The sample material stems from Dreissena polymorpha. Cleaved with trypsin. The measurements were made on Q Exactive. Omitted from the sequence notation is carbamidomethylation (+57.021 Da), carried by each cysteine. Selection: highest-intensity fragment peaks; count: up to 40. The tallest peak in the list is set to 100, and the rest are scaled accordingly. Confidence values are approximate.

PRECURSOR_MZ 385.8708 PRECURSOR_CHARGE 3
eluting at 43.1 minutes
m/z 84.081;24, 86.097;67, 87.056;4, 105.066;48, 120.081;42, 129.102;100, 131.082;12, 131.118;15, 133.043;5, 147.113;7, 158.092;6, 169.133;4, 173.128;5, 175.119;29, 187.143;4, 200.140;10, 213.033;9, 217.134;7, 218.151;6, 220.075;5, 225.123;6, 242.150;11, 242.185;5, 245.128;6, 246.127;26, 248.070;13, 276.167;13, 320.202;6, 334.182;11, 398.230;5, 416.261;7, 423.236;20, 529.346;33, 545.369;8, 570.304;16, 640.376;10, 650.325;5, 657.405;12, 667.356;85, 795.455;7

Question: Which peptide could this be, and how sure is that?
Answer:
  SCIKPFFTR [99%]

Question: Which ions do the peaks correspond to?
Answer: 84.08 imm(K-NH3) | 86.10 imm(L/I) | 120.08 imm(F) | 133.04 imm(C(cam)) | 158.09 y1-NH3 | 175.12 y1 | 220.08 a2 | 242.19 internal IK | 245.13 b4++ | 248.07 b2 | 276.17 y2 | 334.18 y5++ | 398.23 y6++ | 423.24 y3 | 570.30 y4 | 650.33 y5-NH3 | 667.36 y5 | 795.46 y6

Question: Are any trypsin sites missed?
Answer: It has none.